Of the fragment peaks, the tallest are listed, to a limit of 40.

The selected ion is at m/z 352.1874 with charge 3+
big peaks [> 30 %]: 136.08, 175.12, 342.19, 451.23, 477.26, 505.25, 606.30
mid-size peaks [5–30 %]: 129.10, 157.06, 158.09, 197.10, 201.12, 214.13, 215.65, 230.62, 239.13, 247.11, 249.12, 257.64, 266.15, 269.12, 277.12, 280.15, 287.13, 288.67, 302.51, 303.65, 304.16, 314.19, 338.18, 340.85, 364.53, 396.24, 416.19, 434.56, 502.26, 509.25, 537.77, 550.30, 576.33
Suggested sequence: GRQYVFER
Conf.: high
Next best: none found
Mods: none
Calculated monoisotopic mass: 1053.5356 Da
Precursor mass error: +4.5 ppm
Explained intensity: 65%
Protein: Beta-crystallin B3 (CRYBB3, P26998)
Protein's organism: Homo sapiens
Observed mass: 1053.540 Da
Interpreted peaks:
* 451.23 = y3
* 136.08 = imm Y
* 175.12 = y1
* 342.19 = b3
* 505.25 = b4
* 477.26 = a4
* 214.13 = b2
* 304.16 = y2
* 197.10 = b2-NH3
* 314.19 = a3
* 249.12 = internal-FE-CO
* 158.09 = y1-NH3
* 550.30 = y4
* 277.12 = internal-FE
* 287.13 = y2-NH3

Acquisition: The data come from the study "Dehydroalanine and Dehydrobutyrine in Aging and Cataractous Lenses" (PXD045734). The biological source of the sample is Homo sapiens. Experimental condition: material: lens fiber cells; extract: urea-insoluble fraction; lens region: outer nucleus. The enzyme used for digestion was trypsin. Fragmentation was carried out by HCD, with Q Exactive as the instrument.